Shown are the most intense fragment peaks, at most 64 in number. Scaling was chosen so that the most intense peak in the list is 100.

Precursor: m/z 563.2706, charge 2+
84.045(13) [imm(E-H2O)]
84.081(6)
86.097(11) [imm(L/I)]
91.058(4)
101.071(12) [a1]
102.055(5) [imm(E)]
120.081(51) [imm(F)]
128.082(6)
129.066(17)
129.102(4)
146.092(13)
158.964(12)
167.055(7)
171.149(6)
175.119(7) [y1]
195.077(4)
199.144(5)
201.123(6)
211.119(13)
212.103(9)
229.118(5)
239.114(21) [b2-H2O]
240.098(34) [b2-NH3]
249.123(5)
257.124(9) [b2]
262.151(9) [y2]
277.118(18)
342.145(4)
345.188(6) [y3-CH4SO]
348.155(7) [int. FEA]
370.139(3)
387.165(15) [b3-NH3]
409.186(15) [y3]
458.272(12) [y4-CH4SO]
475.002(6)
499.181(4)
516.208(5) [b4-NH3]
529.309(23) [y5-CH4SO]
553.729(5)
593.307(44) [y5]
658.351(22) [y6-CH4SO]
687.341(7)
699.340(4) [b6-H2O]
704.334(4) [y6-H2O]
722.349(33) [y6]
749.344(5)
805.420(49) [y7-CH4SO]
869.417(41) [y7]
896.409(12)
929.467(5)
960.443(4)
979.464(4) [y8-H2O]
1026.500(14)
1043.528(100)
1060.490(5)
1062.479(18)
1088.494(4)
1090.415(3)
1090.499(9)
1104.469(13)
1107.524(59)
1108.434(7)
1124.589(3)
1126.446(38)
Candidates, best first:
  QQFEALM(+15.99)SR | 99%
Modifications: oxidation on M7; Formula: C47H76N14O16S; Calculated monoisotopic mass: 1124.5284 Da; Error: -1.6 ppm; Protein: Sulfurtransferase (NVIE_000340, A0A060HM05); Location: 90-98; Neutral mass: 1124.527 Da; Residues whose order the peaks leave open: A5-L6

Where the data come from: The specimen is from Nitrososphaera viennensis EN76. The study characterises the membrane protein complexes of the ammonia-oxidizing archaeon Nitrososphaera viennensis to determine the subunit composition of the ammonia monooxygenase (AMO) complex. Membrane proteins from bioreactor-grown cells were separated by blue native PAGE, and gel bands were analysed by proteomics. The main AMO band was further resolved by SDS-Tricine-PAGE, and an AmoC band was digested with trypsin, chymotrypsin or GluC to distinguish AmoC homologs. The proteins had been digested by trypsin. Source instrument: Q Exactive HF. These are deconvoluted peaks, so an ion of higher charge, the precursor included, can appear at its 1+ m/z.